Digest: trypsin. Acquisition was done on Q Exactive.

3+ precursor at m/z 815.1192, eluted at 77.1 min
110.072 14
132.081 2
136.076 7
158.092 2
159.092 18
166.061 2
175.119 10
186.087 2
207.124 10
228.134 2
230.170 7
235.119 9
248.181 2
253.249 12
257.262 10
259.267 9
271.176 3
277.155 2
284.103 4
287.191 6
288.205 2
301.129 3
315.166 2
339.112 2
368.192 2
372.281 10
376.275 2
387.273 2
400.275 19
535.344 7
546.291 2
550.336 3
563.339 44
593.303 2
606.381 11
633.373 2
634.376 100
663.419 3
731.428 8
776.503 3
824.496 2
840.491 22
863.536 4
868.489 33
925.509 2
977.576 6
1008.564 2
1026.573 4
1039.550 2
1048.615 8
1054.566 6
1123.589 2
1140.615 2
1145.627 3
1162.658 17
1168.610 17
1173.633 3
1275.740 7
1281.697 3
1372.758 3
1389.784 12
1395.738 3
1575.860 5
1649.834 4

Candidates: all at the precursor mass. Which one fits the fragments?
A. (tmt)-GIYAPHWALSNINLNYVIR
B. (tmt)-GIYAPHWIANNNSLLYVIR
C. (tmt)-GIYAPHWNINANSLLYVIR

The answer is C. The matched b and y ions number 13 for A, 17 for B and 23 for C.

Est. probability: 0.99
Labelled peaks: 110.072 = immonium H, 136.076 = immonium Y, 158.092 = y1-NH3, 159.092 = immonium W, 175.119 = y1, 186.087 = NA internal, 207.124 = PH-CO internal, 228.134 = NI internal, 230.170 = cleaved tag, 235.119 = PH internal, 271.176 = y2-NH3, 277.155 = IY internal, 287.191 = b1, 288.205 = y2, 301.129 = WN internal, 315.166 = NSL internal, 372.281 = a2, 387.273 = y3, 400.275 = b2, 535.344 = a3, 550.336 = y4, 563.339 = b3, 606.381 = a4, 634.376 = b4, 663.419 = y5, 731.428 = b5, 776.503 = y6, 840.491 = a6, 863.536 = y7, 868.489 = b6, 977.576 = y8, 1026.573 = a7, 1048.615 = y9, 1054.566 = b7, 1140.615 = a8, 1145.627 = y10-NH3, 1162.658 = y10, 1168.610 = b8, 1275.740 = y11, 1281.697 = b9, 1372.758 = y12-NH3, 1389.784 = y12, 1395.738 = b10, 1575.860 = y13, 1649.834 = b13-H2O